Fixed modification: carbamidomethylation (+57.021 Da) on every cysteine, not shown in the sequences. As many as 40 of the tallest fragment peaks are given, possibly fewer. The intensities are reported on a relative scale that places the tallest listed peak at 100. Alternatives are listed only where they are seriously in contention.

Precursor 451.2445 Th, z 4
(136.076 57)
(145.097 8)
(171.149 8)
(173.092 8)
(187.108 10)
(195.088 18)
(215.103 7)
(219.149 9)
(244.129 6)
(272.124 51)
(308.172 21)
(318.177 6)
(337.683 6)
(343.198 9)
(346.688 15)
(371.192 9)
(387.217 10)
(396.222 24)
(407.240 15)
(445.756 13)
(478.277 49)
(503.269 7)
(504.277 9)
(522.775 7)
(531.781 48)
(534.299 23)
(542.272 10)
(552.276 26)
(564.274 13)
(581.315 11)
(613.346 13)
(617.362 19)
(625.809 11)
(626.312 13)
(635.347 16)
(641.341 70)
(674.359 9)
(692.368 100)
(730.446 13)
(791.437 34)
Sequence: GHLVAYVGDVVGTGSSRK
How sure: 99%
Also possible: -
PTMs: none
Formula: C78H128N24O25
Precursor mass error: +0.4 ppm
Explained intensity: 80%
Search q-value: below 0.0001
Protein match: Aconitate hydratase B (acnB, Q0K3Q9)
Precursor neutral mass: 1800.949 Da
Peak identities:
ion	m/z
immonium Y	136.076
int DV-28	187.108
b2	195.088
int DV	215.103
int VGD	272.124
b3	308.172
y6^2+	318.177
y7-18^2+	337.683
y7^2+	346.688
int VGDV	371.192
y8-18^2+	387.217
y8^2+	396.222
b4	407.240
y9^2+	445.756
b5	478.277
y10^2+	503.269
y11-18^2+	522.775
y11^2+	531.781
y5	534.299
y12^2+	581.315
a6	613.346
y6	635.347
b6	641.341
y7-18	674.359
y7	692.368
y8	791.437

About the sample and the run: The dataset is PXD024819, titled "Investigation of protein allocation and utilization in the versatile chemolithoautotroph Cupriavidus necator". The sample is from Cupriavidus necator H16. Experimental condition: strain: H16 (DSM 428); genome: GCA_000009285.2; material: whole cells; setting: chemostat steady state; medium: minimal medium, ammonium limitation (fructose carbon source); dilution rate: 0.20 per hour. The protein sample was treated with trypsin for digestion. Spectra from Q Exactive HF, fragmentation method HCD.